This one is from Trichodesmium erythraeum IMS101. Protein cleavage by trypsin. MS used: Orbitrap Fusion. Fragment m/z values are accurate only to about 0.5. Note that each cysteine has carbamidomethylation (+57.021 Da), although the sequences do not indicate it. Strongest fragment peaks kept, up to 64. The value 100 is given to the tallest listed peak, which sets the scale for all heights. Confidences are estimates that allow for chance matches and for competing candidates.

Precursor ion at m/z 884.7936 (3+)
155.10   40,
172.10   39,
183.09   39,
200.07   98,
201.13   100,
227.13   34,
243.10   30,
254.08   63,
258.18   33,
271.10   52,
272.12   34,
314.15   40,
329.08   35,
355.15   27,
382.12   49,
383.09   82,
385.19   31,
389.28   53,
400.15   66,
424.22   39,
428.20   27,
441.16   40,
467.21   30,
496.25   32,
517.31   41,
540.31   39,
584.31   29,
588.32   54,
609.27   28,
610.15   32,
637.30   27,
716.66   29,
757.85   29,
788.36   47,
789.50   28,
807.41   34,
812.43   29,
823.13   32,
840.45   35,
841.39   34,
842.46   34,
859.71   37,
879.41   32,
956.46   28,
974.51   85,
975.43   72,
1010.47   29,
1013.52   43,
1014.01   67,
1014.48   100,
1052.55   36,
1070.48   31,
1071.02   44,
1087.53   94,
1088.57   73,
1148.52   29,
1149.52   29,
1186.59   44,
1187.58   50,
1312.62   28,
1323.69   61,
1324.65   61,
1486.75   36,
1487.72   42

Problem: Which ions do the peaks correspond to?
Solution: a2 at 172.10, b2-NH3 at 183.09, b2 at 200.07, a3 at 243.10, b3-NH3 at 254.08, b3 at 271.10, b4-H2O at 382.12, y3 at 389.28, b4 at 400.15, y13+++ or b5-NH3 at 496.25, y4 at 517.31, y5 at 588.32, b6-H2O at 609.27, y7 at 788.36, y7 iso1 at 789.50, y23-H2O+++ at 812.43, y9 at 974.51, y19++ at 1014.01, y20++ at 1071.02, y10 at 1087.53, y10 iso1 at 1088.57, b12-H2O at 1148.52, b12-NH3 at 1149.52, y11 at 1186.59, b13-NH3 at 1312.62, y12 at 1323.69, y12 iso1 at 1324.65, y13 at 1486.75

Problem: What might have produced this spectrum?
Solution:
* QAAEINPNSAAVYHVLGESLAQLEK (firm)

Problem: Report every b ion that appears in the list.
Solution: b2, b3 and b4.